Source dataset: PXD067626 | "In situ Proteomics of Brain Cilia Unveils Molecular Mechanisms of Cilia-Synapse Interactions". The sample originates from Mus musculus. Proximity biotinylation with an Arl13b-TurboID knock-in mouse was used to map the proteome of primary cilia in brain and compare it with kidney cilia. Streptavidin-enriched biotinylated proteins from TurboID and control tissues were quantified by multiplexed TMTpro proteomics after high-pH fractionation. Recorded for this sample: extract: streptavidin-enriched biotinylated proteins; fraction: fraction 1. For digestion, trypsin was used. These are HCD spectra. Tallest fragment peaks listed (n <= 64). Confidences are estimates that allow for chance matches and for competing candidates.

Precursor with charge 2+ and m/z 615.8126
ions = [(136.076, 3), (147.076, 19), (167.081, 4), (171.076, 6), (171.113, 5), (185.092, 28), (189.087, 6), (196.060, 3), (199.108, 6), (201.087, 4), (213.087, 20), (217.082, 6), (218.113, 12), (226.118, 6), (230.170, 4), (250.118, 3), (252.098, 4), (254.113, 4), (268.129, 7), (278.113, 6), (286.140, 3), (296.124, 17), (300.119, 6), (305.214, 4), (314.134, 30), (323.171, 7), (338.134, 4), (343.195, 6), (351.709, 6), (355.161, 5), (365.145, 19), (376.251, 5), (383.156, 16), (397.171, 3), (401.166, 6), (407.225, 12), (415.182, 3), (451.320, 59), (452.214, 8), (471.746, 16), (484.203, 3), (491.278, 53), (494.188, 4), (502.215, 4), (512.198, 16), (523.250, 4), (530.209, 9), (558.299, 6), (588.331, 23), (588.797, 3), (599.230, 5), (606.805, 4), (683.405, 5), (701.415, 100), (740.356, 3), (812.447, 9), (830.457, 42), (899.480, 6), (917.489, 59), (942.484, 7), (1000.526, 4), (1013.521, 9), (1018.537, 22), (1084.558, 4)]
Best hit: DPTSESYK[+304.2071]
Match confidence: 99%
Elemental formula: C47[13C]7H84N10[15N]2O20; Calculated mass: 1229.6100 Da; Intensity explained: 64%; Cleavages seen: 6 of 7; From protein: SUMO-activating enzyme subunit 1 (Sae1, Q9R1T2); Species: Mus musculus; Neutral mass: 1229.611 Da
Fragment annotation: 136.076: Imm-Y | 171.076: internal TS-H2O | 171.113: internal PT-CO | 185.092: a2+ | 189.087: internal TS | 199.108: internal PT | 213.087: b2+ | 217.082: internal SE | 286.140: a3+ | 296.124: b3-H2O+ | 305.214: whole tag | 314.134: b3+ | 383.156: b4-H2O+ | 401.166: b4+ | 415.182: internal PTSE | 451.320: y1+ | 502.215: a5+ | 512.198: b5-H2O+ | 530.209: b5+ | 558.299: y7++ | 599.230: b6-H2O+ | 606.805: p-H2O++ | 683.405: y3-H2O+ | 701.415: y3+ | 812.447: y4-H2O+ | 830.457: y4+ | 899.480: y5-H2O+ | 917.489: y5+ | 1000.526: y6-H2O+ | 1018.537: y6+